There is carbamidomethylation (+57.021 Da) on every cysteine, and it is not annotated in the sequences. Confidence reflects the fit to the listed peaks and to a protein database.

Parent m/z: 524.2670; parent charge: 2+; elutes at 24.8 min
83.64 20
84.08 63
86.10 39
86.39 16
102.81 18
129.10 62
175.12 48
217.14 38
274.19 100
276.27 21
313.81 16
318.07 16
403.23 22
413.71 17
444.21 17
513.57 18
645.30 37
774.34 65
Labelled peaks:
175.12  y1
274.19  y2
403.23  y3
645.30  b5
774.34  b6
217.14  a2
86.10  Imm-L/I
Suggested sequence: MIREDEVR
Match confidence: very likely, 90%
Precursor error: +1.5 ppm
Share of listed intensity explained: 55%
Bond coverage: 3 of 7
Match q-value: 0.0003
Source protein: Iron-sulfur cluster carrier protein (BATR1942_19385, A0ABN3ZG69)
Protein positions: 1-8
Taxon: Bacillus atrophaeus
Order taken from the database: M1-D5

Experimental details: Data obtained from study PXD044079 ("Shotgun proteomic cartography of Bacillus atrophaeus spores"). Sample source (organism): Bacillus atrophaeus ATCC 9372. Conditions of this sample: strain: ATCC 9372; material: spores; extract: SDS-PAGE single band, trypsin digest. Enzyme used for proteolysis: trypsin. Spectra from Q Exactive HF.